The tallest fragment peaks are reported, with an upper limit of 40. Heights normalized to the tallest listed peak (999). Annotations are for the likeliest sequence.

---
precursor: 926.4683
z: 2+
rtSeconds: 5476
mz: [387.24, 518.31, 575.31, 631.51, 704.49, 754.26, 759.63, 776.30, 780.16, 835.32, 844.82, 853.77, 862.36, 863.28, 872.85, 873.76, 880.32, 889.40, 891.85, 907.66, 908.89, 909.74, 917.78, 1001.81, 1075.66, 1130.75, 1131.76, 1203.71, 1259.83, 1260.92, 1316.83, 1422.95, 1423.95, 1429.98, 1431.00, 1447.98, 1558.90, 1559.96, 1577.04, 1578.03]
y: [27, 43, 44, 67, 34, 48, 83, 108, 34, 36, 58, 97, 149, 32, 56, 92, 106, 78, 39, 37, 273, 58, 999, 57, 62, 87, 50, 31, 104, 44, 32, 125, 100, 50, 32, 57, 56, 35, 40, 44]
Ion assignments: precursor-H2O++ = 917.78, y13++ = 862.36, y11 = 1422.95, y12++ = 776.30, y10 = 1259.83, y11 isotope = 1423.95, y9 = 1130.75, y6 = 759.63, y5 = 631.51, b8-H2O = 1075.66, b11 = 1447.98, y8 = 1001.81, y7 = 872.85, b12-H2O = 1558.90, b11-H2O = 1429.98, y9 isotope = 1131.76, b12 isotope = 1578.03, y10 isotope = 1260.92, b4-H2O = 575.31, y4 = 518.31, b12 = 1577.04, b5-H2O = 704.49, b10-H2O = 1316.83, b9-H2O = 1203.71
Proposed peptide: ED(cam)KYEEEIKLLEEK
Posterior probability: 50%
Competing matches: (cam)-EDKYEEEIKLLEEK (15%); E(cam)DKYEEEIKLLEEK (10%); none of these (25%)
Neutral mass: 1850.922 Da

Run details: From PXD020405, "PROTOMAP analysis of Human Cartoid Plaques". The sample was obtained from Homo sapiens. Cleaved with trypsin. Fragment ions were generated by CID. MS2 resolution: low (0.5 m/z tolerance).